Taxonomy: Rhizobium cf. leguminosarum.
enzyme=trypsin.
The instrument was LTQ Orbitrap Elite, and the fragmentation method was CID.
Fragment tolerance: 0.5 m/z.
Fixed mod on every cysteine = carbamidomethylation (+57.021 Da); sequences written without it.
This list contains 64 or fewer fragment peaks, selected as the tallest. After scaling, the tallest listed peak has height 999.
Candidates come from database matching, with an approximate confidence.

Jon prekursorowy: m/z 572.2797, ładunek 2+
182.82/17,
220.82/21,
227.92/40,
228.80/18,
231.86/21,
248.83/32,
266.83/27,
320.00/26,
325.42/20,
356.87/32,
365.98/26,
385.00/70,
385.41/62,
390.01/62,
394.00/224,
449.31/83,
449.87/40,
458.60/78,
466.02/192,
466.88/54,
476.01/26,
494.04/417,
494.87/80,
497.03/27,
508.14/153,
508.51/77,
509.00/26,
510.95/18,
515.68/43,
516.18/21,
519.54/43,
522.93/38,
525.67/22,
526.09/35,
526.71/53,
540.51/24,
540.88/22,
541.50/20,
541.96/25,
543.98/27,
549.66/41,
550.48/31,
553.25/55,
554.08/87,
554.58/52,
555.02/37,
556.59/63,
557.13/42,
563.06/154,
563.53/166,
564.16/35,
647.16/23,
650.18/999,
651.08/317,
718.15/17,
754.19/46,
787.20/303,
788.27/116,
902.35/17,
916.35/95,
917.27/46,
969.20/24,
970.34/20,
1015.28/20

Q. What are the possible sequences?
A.
* GAVEHPYSQR [0.99]

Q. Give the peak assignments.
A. y3 (390.01); y4 (553.25); y5 (650.18); y6 (787.20); y6^2 (394.00); y7 (916.35); y8^2 (508.14); b3 (227.92); b5 (494.04); b7 (754.19); b9 (969.20); b5-H2O (476.01); a5 (466.02); p-H2O^2 (563.06); b5 isotope (494.87); y5 isotope (651.08); y6 isotope (788.27); y7 isotope (917.27)

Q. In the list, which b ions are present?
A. b3, b5, b7 and b9.

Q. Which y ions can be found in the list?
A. y3, y4, y5, y6, y7 and y8.

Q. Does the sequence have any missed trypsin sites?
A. It has none.

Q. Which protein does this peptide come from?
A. Glutathione import ATP-binding protein GsiA (A4U53_03715, A0A179BM00, Rhizobium leguminosarum), residues 227 to 236; number of other genes with the same peptide: 19.